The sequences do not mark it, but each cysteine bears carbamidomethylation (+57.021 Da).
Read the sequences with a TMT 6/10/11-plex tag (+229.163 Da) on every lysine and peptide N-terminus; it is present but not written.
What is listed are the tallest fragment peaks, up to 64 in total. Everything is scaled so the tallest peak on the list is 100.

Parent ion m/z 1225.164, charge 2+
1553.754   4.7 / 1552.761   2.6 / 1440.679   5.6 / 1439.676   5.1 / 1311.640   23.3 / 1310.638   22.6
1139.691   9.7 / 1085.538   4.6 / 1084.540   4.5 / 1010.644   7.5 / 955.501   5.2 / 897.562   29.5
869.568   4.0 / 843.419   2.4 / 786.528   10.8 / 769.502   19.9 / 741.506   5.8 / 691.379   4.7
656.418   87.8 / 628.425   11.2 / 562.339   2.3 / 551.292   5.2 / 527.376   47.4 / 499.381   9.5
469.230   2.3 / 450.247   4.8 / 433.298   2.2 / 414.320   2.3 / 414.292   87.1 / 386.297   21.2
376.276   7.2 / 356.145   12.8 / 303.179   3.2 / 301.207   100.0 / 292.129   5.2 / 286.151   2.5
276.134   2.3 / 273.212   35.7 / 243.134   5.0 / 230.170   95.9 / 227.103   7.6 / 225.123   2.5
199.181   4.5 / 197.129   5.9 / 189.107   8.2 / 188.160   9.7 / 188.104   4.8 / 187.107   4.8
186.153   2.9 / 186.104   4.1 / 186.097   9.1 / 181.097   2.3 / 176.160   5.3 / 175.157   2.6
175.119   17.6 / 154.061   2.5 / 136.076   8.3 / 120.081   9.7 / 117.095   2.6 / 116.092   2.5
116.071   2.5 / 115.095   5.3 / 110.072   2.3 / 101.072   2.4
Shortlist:
* ALLELQLEPEELYQTFQR, probability 0.50
* ALLELQLEPEEIYQTFQR, probability 0.50
I/L variants: identical fragment masses.
Precursor neutral mass: 2448.313 Da
Fragment matches, assuming the first:
- y1, 175.119
- y2, 303.179
- y3, 450.247
- y4, 551.292
- y7, 955.501
- y8, 1084.540
- y10, 1310.638
- y11, 1439.676
- y12, 1552.761
- b1, 301.207
- b2, 414.292
- b3, 527.376
- b4, 656.418
- b5, 769.502
- b6, 897.562
- b7, 1010.644
- b8, 1139.691
- y2-NH3, 286.151
- a1, 273.212
- a2, 386.297
- a3, 499.381
- a4, 628.425
- a5, 741.506
- a6, 869.568
- LE-H2O internal, 225.123
- EP internal, 227.103
- LE internal, 243.134
- FQ internal, 276.134
- YQ internal, 292.129
- EPE internal, 356.145
- LEPE internal, 469.230
- immonium Q, 101.072
- immonium F, 120.081
- immonium Y, 136.076
- intact tag, 230.170
- y8 isotope, 1085.538
- y10 isotope, 1311.640
- y11 isotope, 1440.679
- y12 isotope, 1553.754

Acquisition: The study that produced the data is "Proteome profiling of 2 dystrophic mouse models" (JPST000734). The specimen is from Mus musculus. Conditions of this sample: strain: C57BL/6 background; material: tibialis anterior muscle; health: mixed: healthy and Duchenne muscular dystrophy models; time: 16 weeks of age; multiplexed genotypes: wild type, mdx, mdx52 (3 mice each); fraction: IEF fraction 28. Protease used: trypsin. Fragmentation was carried out by HCD, with Q Exactive as the instrument.